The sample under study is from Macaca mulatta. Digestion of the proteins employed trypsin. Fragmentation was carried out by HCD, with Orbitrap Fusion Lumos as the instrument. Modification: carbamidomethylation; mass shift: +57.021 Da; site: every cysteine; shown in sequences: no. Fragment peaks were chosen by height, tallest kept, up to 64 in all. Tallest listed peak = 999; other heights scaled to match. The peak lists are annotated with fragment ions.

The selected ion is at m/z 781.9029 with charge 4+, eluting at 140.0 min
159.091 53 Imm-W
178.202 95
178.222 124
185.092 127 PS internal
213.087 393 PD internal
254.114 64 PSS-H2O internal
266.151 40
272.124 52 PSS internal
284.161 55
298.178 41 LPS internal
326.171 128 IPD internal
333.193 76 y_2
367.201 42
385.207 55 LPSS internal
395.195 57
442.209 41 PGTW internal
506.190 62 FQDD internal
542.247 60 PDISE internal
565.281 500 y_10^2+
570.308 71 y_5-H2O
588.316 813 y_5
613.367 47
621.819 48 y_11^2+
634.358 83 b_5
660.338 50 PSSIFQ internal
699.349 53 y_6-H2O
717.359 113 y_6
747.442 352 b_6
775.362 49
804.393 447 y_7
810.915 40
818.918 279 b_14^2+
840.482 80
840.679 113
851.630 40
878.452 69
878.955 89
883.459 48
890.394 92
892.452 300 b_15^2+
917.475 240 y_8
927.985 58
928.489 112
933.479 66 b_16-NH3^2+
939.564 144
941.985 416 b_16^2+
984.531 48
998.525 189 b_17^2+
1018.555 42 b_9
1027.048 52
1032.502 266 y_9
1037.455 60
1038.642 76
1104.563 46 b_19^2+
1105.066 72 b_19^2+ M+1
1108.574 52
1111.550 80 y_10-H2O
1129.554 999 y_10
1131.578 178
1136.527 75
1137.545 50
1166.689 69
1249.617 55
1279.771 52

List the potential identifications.
KKDVYLPSSIFQDDFVIPDISEPGTWK
Chance of being right: 99%

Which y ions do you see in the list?
y2, y5, y6, y7, y8, y9, y10 and y11.

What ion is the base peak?
m/z 1129.554, ion y_10, the last 10 residues (PDISEPGTWK), charge 1+.

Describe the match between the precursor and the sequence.
The expected m/z is 781.9024, making the error +0.6 ppm.